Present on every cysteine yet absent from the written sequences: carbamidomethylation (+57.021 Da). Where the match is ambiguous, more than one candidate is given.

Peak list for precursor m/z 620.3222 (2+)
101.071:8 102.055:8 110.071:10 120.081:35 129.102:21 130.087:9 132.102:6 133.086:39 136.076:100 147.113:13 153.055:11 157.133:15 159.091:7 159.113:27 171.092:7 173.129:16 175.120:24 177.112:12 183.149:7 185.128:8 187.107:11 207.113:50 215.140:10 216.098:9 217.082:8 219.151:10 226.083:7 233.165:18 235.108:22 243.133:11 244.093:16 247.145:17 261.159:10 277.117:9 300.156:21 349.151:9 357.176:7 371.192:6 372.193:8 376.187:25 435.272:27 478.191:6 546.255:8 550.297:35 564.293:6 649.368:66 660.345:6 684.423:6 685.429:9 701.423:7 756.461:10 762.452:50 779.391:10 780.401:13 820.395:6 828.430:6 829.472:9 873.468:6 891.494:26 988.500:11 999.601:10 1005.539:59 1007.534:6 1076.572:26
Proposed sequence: YANELVDFIR
Reliability: 99%
Modified residues: none
Explained intensity: 60%
Neutral mass: 1238.630 Da
Residues the ladder does not order: F8-I9
Matched peaks: 102.06 immonium E, 120.08 immonium F, 136.08 immonium Y, 175.12 y1, 207.11 a2, 215.14 internal-EL-CO, 216.10 internal-NE-CO, 226.08 internal-NE-H2O, 233.17 internal-FI-CO, 235.11 b2, 243.13 internal-EL, 244.09 internal-NE, 261.16 internal-FI, 349.15 b3, 357.18 internal-NEL, 376.19 internal-DFI, 435.27 y3, 478.19 b4, 550.30 y4, 649.37 y5, 762.45 y6, 891.49 y7, 1005.54 y8, 1076.57 y9

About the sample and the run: Proteins were digested with trypsin. These are deconvoluted peaks, so an ion of higher charge, the precursor included, can appear at its 1+ m/z.